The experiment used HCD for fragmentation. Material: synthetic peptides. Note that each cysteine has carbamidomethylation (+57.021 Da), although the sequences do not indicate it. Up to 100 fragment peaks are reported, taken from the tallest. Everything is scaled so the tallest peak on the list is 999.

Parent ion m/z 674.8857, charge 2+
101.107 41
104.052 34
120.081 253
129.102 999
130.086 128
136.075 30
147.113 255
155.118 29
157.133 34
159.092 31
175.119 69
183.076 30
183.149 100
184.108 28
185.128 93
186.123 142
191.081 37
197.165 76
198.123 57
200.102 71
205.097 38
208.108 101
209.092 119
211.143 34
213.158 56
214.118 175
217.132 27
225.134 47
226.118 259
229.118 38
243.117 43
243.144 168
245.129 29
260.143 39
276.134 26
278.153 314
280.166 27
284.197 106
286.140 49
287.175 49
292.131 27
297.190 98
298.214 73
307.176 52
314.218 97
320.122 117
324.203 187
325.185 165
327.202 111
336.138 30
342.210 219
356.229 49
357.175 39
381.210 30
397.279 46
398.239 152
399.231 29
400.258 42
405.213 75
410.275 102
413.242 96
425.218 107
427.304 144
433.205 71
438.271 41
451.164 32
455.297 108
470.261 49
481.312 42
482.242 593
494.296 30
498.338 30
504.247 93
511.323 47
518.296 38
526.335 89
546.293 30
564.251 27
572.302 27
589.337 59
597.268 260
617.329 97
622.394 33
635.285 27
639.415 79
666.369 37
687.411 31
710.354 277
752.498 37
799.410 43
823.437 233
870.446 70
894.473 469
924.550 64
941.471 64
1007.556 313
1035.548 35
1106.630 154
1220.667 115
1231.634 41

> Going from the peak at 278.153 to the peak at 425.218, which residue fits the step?
They sit 147.065 apart, and that matches phenylalanine (F) (residue mass 147.068).

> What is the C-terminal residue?
That is lysine (K).

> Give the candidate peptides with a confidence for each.
KNVIALLDGFMK
Confidence: very high, 99%
Competing matches: n/a

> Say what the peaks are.
y1-18 at 129.10, y4 at 482.24, y8 at 894.47, y2 at 278.15, y9 at 1007.56, y6 at 710.35, y5 at 597.27, b2-17 at 226.12, y1 at 147.11, imm(F) at 120.08, y7 at 823.44, b3 at 342.21, b3-18 at 324.20, int(NV) at 214.12, b2 at 243.14, b3-17 at 325.19, y10 at 1106.63, int(NVIA) at 398.24, a4 at 427.30, int(NV-28) at 186.12, y1-17 at 130.09, int(DGF) at 320.12, y11 at 1220.67, int(NVI) at 327.20, b4 at 455.30, y3 at 425.22, int(VIA) at 284.20, a3 at 314.22, int(IA) at 185.13, b5 at 526.34, b6 at 639.42, int(IAL) at 298.21, int(LDGF) at 433.21, b9 at 924.55, int(VI) at 213.16, int(LDG) at 286.14, b2-18 at 225.13, int(VIAL) at 397.28, b4-17 at 438.27, a1 at 101.11, y2-18 at 260.14, int(LD) at 229.12, int(GF) at 205.10, prec-17^2+ at 666.37, b7 at 752.50, imm(M) at 104.05, int(IA-28) at 157.13, b6-17 at 622.39, int(DGFM) at 451.16, a5 at 498.34, int(GFM) at 336.14

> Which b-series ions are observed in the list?
b2, b3, b4, b5, b6, b7 and b9.

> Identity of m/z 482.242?
Identity of m/z 482.242: y4 - the last 4 residues (GFMK), charge 1+.

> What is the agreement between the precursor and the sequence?
The m/z calculates to 674.8865, so the error is -1.2 ppm.